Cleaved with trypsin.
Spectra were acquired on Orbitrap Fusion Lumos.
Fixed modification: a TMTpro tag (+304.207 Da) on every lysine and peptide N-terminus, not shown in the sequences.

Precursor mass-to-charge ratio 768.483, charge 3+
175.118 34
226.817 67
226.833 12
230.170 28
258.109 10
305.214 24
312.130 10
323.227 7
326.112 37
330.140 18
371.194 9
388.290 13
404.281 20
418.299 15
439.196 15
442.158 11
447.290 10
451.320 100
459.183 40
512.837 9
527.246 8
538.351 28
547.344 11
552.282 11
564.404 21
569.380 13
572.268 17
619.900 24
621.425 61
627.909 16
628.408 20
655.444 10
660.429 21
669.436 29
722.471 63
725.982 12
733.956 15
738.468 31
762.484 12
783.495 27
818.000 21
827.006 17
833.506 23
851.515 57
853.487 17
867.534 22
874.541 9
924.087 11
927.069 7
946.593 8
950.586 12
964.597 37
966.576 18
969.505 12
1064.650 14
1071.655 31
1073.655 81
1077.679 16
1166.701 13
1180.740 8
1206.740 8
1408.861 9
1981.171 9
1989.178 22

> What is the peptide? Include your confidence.
  VSTKLTVLDSLSK (99%)

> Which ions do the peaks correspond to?
y1	451.320
y4	738.468
b7++	669.436
y2	538.351
b9++	783.495
cleaved tag	305.214
b6++	619.900
b10-H2O++	818.000
b7-H2O++	660.429
b1	404.281
y6	966.576
y5	853.487
b10++	827.006
y8	1166.701
b5++	569.380
p-H2O+++	762.484
b8++	725.982
y12++	950.586
b4++	512.837
b11-H2O++	874.541
b12++	927.069